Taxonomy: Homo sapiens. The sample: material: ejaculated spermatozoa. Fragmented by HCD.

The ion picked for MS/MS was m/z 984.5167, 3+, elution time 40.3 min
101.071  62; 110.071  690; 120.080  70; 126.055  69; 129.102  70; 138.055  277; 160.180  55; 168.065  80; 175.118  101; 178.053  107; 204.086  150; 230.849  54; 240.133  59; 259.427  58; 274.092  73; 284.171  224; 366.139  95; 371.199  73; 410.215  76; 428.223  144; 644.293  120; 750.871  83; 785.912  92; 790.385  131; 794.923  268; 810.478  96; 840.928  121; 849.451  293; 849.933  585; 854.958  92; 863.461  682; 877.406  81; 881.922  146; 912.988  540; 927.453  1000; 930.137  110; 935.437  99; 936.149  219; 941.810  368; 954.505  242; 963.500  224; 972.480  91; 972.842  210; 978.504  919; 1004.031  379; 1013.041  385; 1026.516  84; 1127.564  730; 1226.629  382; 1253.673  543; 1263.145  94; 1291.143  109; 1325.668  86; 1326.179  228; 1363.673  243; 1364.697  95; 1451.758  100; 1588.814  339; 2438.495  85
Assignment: RVTISPGVQSVEPTHHVTVPSVSEGSHK
Match probability: 0.90
PTMs: none
Molecular formula: C127H207N39O42
Error: +0.7 ppm
Matched intensity: 76%
Peak assignments: 927.453 = y9 | 978.504 = prec-H2O^3 | 1127.564 = y11 | 110.071 = H immonium | 863.461 = b16^2 | 849.933 = y16^2 | 1253.673 = b12 | 912.988 = b17^2 | 1013.041 = b19^2 | 1226.629 = y12 | 1004.031 = b19-H2O^2 | 1588.814 = b15 | 794.923 = b15^2 | 1363.673 = y13 | 954.505 = b18-H2O^2 | 1326.179 = b26-NH3^2 | 963.500 = b18^2 | 284.171 = y2 | 428.223 = y4 | 840.928 = y16-H2O^2 | 644.293 = y6 | 1291.143 = b25^2 | 1451.758 = b14 | 810.478 = b8 | 854.958 = b16-NH3^2 | 785.912 = b15-H2O^2 | 1325.668 = b26-H2O^2 | 1026.516 = y10 | 750.871 = y14^2 | 410.215 = y4-H2O | 371.199 = y3 | 129.102 = y1-H2O | 120.080 = b2-NH3^2 | 101.071 = Q immonium